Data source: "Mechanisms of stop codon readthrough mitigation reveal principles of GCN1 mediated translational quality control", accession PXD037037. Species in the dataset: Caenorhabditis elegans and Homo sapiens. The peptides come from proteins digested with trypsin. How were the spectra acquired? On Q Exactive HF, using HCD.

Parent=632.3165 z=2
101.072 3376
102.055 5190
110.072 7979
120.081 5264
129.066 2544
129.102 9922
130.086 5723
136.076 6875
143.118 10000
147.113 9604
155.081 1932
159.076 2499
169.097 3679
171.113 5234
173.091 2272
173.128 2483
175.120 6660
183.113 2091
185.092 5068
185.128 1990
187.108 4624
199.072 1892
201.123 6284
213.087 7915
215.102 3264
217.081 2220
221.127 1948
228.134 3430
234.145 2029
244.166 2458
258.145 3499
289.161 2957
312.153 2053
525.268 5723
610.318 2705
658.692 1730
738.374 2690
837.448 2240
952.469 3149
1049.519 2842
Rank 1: VDPDVQTSFQK
Conf.: 0.99
Elemental formula: C55H86N14O20
Monoisotopic mass: 1262.6143 Da
Precursor error: +3.3 ppm
Share of listed intensity explained: 40%
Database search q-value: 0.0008
From protein: Actin-depolymerizing factor 1, isoforms a/b (F53E2.2, Q07750)
Residues: 7-17
Species: Caenorhabditis elegans
Precursor neutral mass: 1262.618 Da
Specificity: one end was not made by the enzyme
Order not shown by the fragments: V1-D2, T7-Q10
Fragment ions: {"imm. Q": 101.072, "imm. F": 120.081, "y1-H2O": 129.102, "y1-NH3": 130.086, "y1": 147.113, "a2": 187.108, "b2": 215.102, "y2-NH3": 258.145, "b3": 312.153, "y9++": 525.268, "y5": 610.318, "y6": 738.374, "y7": 837.448, "y8": 952.469, "y9": 1049.519}